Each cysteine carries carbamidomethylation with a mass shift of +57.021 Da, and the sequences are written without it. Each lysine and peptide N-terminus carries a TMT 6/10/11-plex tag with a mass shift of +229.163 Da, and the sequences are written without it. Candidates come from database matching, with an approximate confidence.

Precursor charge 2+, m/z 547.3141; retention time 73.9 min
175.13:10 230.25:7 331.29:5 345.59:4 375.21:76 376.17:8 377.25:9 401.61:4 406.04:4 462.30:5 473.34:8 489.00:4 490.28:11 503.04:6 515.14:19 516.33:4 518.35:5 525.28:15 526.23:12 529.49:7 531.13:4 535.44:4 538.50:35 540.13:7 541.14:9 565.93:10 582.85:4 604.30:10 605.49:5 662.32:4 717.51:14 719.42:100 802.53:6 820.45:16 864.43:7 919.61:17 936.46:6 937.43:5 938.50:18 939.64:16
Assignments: 175.13: y1 +R | 375.21: y3 +TV | 717.51: y6 +IND | 377.25: b1 +F | 719.42: b4 +IND | 820.45: b5 +T | 919.61: b6 +V | 802.53: b5-H2O | 462.30: a2 | 490.28: y4 or b2 | 604.30: y5 or b3 | 538.50: parent-H2O 2+ | 376.17: y3 M+1
Call: FINDTVR
Confidence in the match: 99%
Mods: only the fixed ones | Chemical formula: C46[13C]4H81N12[15N]O14 | Calculated mass: 1092.6130 Da | Error: +0.5 ppm | Cleavages seen: 4 of 6 | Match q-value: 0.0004 | Protein match: Trehalose synthase/amylase TreS (PAPYR_7792, A0ABQ8UC65) | Position in protein: 1311-1317 | Neutral mass: 1092.614 Da

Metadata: Species of origin: Paratrimastix pyriformis. Sample details: material: cells; tmt channels: differential centrifugation subcellular fractions (LOPIT). Peptides were generated by digestion with trypsin. Instrument: Orbitrap Fusion (fragmentation by CID). The fragment scans are low resolution (about ±0.5 m/z).